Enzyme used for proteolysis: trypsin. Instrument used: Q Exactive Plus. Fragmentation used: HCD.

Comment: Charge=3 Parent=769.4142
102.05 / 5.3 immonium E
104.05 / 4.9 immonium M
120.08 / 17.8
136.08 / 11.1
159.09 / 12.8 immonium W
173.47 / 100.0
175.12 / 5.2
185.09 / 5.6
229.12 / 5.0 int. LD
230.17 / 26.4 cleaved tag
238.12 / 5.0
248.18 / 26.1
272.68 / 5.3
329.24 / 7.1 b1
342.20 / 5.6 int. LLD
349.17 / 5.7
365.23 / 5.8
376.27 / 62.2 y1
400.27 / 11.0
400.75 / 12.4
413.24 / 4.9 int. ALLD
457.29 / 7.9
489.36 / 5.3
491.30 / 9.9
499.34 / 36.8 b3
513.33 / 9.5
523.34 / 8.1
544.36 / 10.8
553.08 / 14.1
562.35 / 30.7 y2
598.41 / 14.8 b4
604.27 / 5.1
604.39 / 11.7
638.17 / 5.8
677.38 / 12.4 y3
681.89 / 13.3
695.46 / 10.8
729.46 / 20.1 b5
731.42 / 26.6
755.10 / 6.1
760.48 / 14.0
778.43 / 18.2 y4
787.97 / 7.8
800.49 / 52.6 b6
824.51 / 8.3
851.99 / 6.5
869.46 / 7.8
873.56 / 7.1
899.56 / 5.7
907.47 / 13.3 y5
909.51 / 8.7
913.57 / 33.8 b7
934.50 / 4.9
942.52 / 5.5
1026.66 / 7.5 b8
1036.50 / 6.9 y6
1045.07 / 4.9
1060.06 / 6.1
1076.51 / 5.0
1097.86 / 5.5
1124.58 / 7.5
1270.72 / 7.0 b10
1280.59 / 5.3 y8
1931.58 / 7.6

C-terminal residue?
That is lysine (K).

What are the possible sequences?
[+229.1629]-VLGVMALLDEEETDWK[+229.1629] (prob. 99%)

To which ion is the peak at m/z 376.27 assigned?
It is y1 at m/z 376.27: the last residue (K), charge 1+.

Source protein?
Inorganic pyrophosphatase (CTHT_0054290, G0SBP3, Chaetomium thermophilum), residues 238 to 253.

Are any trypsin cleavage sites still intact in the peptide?
No, none.